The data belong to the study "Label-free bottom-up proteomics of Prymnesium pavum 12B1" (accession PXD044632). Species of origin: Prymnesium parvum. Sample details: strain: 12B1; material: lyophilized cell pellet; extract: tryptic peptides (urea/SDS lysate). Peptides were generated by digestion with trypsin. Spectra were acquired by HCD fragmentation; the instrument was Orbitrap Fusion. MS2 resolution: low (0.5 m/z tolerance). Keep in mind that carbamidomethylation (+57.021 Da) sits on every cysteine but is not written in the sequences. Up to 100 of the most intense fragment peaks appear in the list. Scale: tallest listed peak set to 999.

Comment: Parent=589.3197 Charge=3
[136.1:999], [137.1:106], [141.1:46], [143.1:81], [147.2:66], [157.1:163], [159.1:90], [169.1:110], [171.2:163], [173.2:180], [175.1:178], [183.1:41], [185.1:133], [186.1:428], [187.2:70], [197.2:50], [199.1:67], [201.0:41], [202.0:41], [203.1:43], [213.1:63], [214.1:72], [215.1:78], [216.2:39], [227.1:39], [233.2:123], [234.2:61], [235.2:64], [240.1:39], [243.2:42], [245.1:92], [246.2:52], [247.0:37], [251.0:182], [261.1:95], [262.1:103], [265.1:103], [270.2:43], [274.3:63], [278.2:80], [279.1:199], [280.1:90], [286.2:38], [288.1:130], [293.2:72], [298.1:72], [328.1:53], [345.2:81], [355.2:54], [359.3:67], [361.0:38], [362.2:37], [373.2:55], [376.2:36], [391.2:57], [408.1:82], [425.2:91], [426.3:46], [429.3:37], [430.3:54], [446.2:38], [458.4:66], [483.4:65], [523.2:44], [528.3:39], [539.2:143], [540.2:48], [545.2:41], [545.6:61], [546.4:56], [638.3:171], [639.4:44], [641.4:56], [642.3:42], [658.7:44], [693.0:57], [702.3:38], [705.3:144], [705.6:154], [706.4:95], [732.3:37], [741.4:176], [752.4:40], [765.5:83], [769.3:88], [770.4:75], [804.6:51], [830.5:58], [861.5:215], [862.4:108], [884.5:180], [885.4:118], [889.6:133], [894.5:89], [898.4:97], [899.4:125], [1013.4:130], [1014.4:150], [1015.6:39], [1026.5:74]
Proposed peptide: ANVPTGSLHSLTSALAAR [high, 99%]
Mods: none
Calculated monoisotopic mass: 1764.9482 Da
Mass error: -6.2 ppm
Matched intensity: 17%
Backbone bonds with an ion: 8 of 17
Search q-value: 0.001
Identified fragments: 186.1 (b(2)); 175.1 (y(1)); 741.4 (y(15)^2+); 157.1 (y(1)-H2O); 539.2 (b(11)^2+); 889.6 (y(9)); 169.1 (b(2)-NH3); 345.2 (y(7)^2+); 1026.5 (y(10)); 693.0 (y(14)^2+); 430.3 (y(4))